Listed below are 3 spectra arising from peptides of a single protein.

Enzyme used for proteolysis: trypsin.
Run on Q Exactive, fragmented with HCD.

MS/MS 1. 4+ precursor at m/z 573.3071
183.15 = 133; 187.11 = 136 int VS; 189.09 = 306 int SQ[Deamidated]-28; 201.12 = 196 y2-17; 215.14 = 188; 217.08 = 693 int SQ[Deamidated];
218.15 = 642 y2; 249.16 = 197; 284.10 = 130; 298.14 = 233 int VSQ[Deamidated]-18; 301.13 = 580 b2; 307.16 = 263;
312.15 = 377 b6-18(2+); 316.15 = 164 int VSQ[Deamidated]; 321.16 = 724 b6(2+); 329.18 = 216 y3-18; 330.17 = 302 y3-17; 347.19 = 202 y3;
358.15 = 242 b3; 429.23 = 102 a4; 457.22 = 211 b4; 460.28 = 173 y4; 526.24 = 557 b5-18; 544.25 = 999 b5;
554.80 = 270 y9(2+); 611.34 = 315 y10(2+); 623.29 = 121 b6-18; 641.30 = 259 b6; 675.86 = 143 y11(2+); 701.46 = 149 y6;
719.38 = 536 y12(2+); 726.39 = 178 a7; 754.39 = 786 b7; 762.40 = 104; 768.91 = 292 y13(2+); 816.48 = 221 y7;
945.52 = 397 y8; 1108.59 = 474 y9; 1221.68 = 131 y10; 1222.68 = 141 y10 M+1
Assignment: YHGVSPIVSQ[Deamidated]LYEDKLIEAK (99%)

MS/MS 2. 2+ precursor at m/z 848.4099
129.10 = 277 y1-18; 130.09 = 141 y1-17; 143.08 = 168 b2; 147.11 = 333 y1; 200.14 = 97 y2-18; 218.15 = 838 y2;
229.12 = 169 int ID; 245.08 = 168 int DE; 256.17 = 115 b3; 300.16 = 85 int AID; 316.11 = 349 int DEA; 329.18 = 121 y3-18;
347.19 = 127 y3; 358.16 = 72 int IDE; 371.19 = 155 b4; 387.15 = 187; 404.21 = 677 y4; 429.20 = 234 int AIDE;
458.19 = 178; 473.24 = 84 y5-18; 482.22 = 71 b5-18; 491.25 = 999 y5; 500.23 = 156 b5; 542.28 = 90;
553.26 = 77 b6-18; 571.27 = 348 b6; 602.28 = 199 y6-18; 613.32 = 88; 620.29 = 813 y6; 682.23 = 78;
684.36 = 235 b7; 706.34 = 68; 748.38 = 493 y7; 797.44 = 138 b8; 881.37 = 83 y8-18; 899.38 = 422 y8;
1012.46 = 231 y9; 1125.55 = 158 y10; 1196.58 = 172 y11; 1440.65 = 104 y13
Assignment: AAIDEALLC[Trioxidation]KESGEAK (90%)

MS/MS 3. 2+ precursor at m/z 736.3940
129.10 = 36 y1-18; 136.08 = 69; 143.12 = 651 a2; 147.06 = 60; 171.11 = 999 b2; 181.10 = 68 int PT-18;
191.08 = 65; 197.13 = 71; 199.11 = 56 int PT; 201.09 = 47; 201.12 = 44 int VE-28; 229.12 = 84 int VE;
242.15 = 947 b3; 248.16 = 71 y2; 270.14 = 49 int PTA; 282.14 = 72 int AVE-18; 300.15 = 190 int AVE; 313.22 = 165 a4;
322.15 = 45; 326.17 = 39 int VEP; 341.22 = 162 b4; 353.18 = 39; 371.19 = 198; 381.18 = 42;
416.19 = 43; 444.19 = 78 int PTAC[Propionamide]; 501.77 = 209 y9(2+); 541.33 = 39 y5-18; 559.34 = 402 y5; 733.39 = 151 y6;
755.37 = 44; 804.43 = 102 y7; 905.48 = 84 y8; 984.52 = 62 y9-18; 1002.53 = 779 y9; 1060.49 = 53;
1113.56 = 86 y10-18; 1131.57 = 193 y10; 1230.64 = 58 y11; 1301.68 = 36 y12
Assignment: AVAVEPTAC[Propionamide]PTLTK (90%)

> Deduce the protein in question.
Tryptophan synthase beta chain (trpB, A3DER4, Acetivibrio thermocellus).

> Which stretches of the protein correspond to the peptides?
AVAVEPTACPTLTK (291-304), YHGVSPIVSQLYEDKLIEAK (342-361), AAIDEALLCKESGEAK (393-408).

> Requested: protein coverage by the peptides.
Residue count: 50 covered of 454 total (11%).